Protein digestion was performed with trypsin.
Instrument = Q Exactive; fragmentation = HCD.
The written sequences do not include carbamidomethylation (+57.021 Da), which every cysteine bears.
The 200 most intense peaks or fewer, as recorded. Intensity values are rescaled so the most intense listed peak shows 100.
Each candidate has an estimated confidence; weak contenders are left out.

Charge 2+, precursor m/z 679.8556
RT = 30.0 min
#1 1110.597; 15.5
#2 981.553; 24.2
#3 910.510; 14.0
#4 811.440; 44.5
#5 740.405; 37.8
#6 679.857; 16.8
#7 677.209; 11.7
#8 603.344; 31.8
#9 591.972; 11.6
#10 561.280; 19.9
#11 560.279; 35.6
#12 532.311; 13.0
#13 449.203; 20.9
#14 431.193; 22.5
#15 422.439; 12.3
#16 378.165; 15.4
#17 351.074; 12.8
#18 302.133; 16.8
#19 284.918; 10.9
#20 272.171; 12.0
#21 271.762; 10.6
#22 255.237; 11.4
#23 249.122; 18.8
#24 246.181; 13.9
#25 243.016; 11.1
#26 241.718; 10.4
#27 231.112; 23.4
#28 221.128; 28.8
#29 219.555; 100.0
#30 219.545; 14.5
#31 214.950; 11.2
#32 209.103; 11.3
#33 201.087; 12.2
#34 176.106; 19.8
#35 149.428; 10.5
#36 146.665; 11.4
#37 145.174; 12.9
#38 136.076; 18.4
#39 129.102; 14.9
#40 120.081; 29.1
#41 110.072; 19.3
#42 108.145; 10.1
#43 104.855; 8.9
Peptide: FTEAVAHAASQVK - 99%
Mods: none | Monoisotopic mass: 1357.6990 Da | Precursor mass error: -1.7 ppm | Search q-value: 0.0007 | Measured neutral mass: 1357.697 Da | Order not fixed by the main ion series: F1-T2, A9-Q11, V12-K13
Labelled peaks: 246.181 y2 +VK, 532.311 y5 +ASQ, 603.344 y6 +A, 740.405 y7 +H, 811.440 y8 +A, 910.510 y9 +V, 981.553 y10 +A, 1110.597 y11 +E, 249.122 b2 +FT, 378.165 b3 +E, 449.203 b4 +A, 129.102 y1-H2O, 231.112 b2-H2O, 431.193 b4-H2O, 221.128 a2, 679.857 parent²⁺, 201.087 int(EA), 209.103 int(AH), 302.133 int(TEA), 110.072 Imm-H, 120.081 Imm-F